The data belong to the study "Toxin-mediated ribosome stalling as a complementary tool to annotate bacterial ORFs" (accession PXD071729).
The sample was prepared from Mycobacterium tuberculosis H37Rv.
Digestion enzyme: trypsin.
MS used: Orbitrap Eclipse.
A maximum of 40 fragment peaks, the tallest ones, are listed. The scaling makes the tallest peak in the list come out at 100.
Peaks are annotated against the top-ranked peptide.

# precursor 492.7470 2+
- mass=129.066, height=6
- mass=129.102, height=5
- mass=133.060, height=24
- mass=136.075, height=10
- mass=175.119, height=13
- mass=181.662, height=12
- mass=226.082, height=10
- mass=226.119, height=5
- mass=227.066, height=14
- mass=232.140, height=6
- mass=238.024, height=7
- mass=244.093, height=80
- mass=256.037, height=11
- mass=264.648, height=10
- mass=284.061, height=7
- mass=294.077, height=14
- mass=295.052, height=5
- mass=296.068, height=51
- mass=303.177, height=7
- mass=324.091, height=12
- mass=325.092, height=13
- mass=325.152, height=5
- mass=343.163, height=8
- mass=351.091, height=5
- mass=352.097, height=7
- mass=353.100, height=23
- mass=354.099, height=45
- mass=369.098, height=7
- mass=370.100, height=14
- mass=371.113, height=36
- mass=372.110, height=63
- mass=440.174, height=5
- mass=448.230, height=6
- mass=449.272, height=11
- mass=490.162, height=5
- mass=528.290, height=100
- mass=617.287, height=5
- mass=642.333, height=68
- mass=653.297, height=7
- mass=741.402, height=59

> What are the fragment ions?
175.119 = y1 +R | 232.140 = y2 +G | 303.177 = y3 +A | 528.290 = y5 +PQ | 264.648 = y5^2 | 642.333 = y6 +N | 741.402 = y7 +V | 244.093 = b2 +DQ | 343.163 = b3 +V | 226.082 = b2-18 | 227.066 = b2-17 | 325.152 = b3-18 | 440.174 = b4-17 | 129.066 = int AG | 226.119 = int PQ

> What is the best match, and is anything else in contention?
DQVNPQAGR
Reliability: 99%

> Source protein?
Probable lipid carrier protein or keto acyl-CoA thiolase Ltp3 (ltp3, I6YGD8), residues 253 to 261.

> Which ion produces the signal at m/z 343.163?
The ion at m/z 343.163 is b3, corresponding to the first 3 residues (DQV), charge 1+.